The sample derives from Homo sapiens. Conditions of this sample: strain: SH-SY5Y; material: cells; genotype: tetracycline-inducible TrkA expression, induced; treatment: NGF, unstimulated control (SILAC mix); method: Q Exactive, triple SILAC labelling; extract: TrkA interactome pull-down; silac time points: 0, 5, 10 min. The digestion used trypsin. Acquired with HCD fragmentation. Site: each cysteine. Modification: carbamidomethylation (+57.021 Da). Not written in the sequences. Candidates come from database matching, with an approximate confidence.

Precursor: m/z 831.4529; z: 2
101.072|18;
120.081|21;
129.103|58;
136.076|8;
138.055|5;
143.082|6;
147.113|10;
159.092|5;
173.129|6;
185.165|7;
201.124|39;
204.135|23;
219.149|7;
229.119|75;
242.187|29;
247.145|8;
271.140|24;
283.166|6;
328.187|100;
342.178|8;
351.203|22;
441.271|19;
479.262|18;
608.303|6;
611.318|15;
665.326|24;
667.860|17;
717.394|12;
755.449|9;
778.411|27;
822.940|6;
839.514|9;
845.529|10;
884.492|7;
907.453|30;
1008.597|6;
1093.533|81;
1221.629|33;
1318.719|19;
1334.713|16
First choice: DIVLKWELGEGAFGK [confident]
PTMs: none
Monoisotopic mass: 1660.8825 Da
Mass error: +5.3 ppm
Matched intensity: 83%
Backbone bonds with an ion: 12 of 14
Protein: High affinity nerve growth factor receptor (NTRK1, P04629)
Position in protein: 509-523
Stretches of unproven order: D1-I2, G11-A12
Labelled peaks: 147.113 (y1); 204.135 (y2); 351.203 (y3); 479.262 (y5); 608.303 (y6); 665.326 (y7); 778.411 (y8); 907.453 (y9); 1093.533 (y10); 1221.629 (y11); 611.318 (y11²⁺); 1334.713 (y12); 667.860 (y12²⁺); 717.394 (y13²⁺); 229.119 (b2); 328.187 (b3); 441.271 (b4); 755.449 (b6); 884.492 (b7); 129.103 (y1-H2O); 201.124 (a2); 822.940 (parent-NH3²⁺); 242.187 (internal-LK); 120.081 (imm F); 159.092 (imm W)